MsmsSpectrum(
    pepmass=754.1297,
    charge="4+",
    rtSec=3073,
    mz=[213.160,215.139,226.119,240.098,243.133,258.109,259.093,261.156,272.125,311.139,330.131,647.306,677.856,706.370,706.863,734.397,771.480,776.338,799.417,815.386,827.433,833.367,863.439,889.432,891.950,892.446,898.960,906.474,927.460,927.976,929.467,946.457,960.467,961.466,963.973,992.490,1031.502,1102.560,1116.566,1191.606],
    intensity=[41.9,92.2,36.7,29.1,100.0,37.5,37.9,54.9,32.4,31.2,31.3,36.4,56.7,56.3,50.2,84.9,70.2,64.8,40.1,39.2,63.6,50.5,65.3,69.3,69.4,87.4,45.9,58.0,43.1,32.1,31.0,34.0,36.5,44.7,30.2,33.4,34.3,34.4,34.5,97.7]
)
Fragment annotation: 261.156 y2 +NK, 647.306 y5 +QEE, 776.338 y6 +E, 889.432 y7 +L, 960.467 y8 +A, 1031.502 y9 +A, 677.856 b12 2+, 734.397 b13 2+ +L, 827.433 b14 2+ +E[Carbamidomethyl], 891.950 b15 2+ +E, 927.460 b16 2+ +A, 272.125 internal AEA, 330.131 internal EAE, 892.446 b15 2+ isotope
Assignment: RLEAEKDELQAALE[Carbamidomethyl]EAEAALEQEENK (confidence 0.20); RLEAEKDELQAALEEAE[Carbamidomethyl]AALEQEENK (confidence 0.10); another sequence or form (confidence 0.70)
Too few site-determining ions to place the modification firmly.

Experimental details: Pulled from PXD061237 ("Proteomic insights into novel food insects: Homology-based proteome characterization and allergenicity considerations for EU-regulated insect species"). Sample details: material: dried whole insect powder. The peptides come from proteins digested with trypsin. Spectra from Q Exactive HF.